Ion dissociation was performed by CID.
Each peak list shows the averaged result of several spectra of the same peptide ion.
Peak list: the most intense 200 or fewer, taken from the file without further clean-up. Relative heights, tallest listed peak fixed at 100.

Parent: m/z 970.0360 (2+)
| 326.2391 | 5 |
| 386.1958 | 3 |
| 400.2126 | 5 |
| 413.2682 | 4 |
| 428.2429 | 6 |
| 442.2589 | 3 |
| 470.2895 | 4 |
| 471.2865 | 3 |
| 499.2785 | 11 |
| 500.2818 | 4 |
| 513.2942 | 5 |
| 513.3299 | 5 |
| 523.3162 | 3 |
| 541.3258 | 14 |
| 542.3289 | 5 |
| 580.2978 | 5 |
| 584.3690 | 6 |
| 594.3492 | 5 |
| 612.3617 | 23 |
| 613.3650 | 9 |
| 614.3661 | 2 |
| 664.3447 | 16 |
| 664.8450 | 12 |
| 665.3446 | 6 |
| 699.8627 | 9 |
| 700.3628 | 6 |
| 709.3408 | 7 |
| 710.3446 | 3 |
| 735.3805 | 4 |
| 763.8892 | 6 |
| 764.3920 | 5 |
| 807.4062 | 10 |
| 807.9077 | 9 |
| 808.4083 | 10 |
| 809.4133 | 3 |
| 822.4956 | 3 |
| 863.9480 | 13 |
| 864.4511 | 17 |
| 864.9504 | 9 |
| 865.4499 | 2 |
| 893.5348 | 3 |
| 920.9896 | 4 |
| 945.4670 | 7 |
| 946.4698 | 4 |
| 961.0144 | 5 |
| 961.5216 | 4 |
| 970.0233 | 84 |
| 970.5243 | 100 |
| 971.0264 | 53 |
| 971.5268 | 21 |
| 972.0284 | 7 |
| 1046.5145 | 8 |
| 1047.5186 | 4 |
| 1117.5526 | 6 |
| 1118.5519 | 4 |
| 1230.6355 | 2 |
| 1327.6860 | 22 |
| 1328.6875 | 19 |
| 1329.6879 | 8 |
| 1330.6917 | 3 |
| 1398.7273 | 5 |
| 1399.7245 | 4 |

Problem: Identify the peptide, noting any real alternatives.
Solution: VILSGAAPLATHVEEYLR
Assignment confidence: almost certain
Next best: -

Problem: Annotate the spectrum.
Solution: b3 at 326.2391 | b4 at 413.2682 | b5 at 470.2895 | a6 at 513.3299 | b6-H2O at 523.3162 | b6 at 541.3258 | b6 iso1 at 542.3289 | y4 at 580.2978 | a7 at 584.3690 | b7-H2O at 594.3492 | b7 at 612.3617 | b7 iso1 at 613.3650 | b7 iso2 at 614.3661 | y11^2+ at 664.3447 | y11^2+ iso1 at 664.8450 | y11^2+ iso2 at 665.3446 | y12^2+ at 699.8627 | y12^2+ iso1 at 700.3628 | y5 at 709.3408 | y5 iso1 at 710.3446 | y13^2+ at 735.3805 | y14^2+ at 763.8892 | y14^2+ iso1 at 764.3920 | y15^2+ at 807.4062 | y15^2+ iso1 at 807.9077 | y6 at 808.4083 | y6 iso1 at 809.4133 | b9 at 822.4956 | y16^2+ at 863.9480 | y16^2+ iso1 at 864.4511 | y16^2+ iso2 at 864.9504 | y16^2+ iso3 at 865.4499 | b10 at 893.5348 | y7 at 945.4670 | y7 iso1 at 946.4698 | prec-H2O^2+ at 961.0144 | prec-H2O^2+ iso1 at 961.5216 | prec^2+ at 970.0233 | prec^2+ iso1 at 970.5243 | prec^2+ iso2 at 971.0264 | prec^2+ iso3 at 971.5268 | y8 at 1046.5145 | y8 iso1 at 1047.5186 | y9 at 1117.5526 | y9 iso1 at 1118.5519 | y10 at 1230.6355 | y11 at 1327.6860 | y11 iso1 at 1328.6875 | y11 iso2 at 1329.6879 | y11 iso3 at 1330.6917 | y12 at 1398.7273 | y12 iso1 at 1399.7245

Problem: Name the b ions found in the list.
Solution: b3, b4, b5, b6, b7, b9 and b10.

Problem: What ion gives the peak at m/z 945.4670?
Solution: The ion at m/z 945.4670 is y7, corresponding to the last 7 residues (HVEEYLR), charge 1+.